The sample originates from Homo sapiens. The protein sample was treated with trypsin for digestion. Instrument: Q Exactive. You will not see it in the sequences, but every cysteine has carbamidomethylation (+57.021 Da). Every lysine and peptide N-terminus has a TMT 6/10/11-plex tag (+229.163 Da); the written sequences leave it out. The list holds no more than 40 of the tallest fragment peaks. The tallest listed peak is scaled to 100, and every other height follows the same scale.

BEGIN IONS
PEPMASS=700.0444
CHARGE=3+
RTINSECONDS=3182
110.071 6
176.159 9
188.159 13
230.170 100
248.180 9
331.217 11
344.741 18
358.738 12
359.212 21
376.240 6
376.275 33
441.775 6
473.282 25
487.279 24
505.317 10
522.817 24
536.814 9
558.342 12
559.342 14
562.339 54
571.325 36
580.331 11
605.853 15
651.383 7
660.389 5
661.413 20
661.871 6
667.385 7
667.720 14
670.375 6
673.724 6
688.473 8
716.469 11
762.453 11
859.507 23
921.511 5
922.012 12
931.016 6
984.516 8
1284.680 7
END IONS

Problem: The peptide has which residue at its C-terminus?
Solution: Residue: lysine (K).

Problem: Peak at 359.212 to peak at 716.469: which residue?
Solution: A residue mass of 357.258, that of lysine (K) with a TMT 6/10/11-plex tag, matches the observed gap of 357.257.

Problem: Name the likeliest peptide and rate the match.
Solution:
  EKPCVS(+79.97)PTVGEK, 99%

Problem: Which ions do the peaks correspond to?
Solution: 230.170: intact tag, 331.217: a1+, 358.738: b2++, 359.212: b1+, 376.275: y1+, 487.279: b4++, 505.317: y2+, 536.814: b5++, 562.339: y3+, 571.325: b6-H3PO4++, 661.413: y4+, 667.385: precursor-H3PO4+++, 667.720: precursor-H3PO4+++ 13C, 670.375: b8-H3PO4++, 688.473: a2+, 716.469: b2+, 762.453: y5+, 859.507: y6+, 1284.680: y10-H3PO4+